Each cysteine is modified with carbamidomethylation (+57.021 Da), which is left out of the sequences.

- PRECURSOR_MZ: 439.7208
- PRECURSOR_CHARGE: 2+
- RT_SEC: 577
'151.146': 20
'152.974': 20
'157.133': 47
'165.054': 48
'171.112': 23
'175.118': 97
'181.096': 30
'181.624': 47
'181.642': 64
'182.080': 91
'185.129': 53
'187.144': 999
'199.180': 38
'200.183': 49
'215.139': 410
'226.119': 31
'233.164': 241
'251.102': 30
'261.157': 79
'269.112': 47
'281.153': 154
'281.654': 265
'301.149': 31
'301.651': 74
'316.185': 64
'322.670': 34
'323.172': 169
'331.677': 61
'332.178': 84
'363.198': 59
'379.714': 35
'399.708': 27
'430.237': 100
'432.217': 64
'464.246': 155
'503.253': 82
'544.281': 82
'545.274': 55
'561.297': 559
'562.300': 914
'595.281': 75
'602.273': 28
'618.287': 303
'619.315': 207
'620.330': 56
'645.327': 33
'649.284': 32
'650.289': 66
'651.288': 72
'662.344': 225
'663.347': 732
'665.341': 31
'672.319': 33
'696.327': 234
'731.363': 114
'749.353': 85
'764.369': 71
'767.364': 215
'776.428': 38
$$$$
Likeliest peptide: FLDNQNK (probable, 90%)
PTMs: none
Chemical formula: C38H59N11O13
Calculated mass: 877.4294 Da
Precursor mass error: -2.7 ppm
Intensity explained: 10%
Bonds covered: 4 of 6
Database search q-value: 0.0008
Observed mass: 877.427 Da
Assignments:
m/z 503.253: y4
m/z 731.363: y6
m/z 261.157: b2
m/z 618.287: b5
m/z 233.164: a2
Another precursor seems to contribute: TLTPTSTR, charge 2, m/z 438.74; its peaks: y1 175.118, b2 215.139, b3 316.185, y3 363.198, y4 464.246, y5 561.297, y6 662.344

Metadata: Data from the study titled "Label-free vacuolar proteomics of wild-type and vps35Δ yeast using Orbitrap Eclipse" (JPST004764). Origin (species): Saccharomyces cerevisiae. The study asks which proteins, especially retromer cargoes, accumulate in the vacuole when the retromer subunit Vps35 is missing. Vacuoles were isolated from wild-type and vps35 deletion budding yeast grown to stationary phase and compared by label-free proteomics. Experimental condition: strain: BY4741; material: isolated vacuoles; genotype: vps35 deletion; time: stationary phase. Proteolytic enzyme: trypsin. Setup: Orbitrap Eclipse, HCD.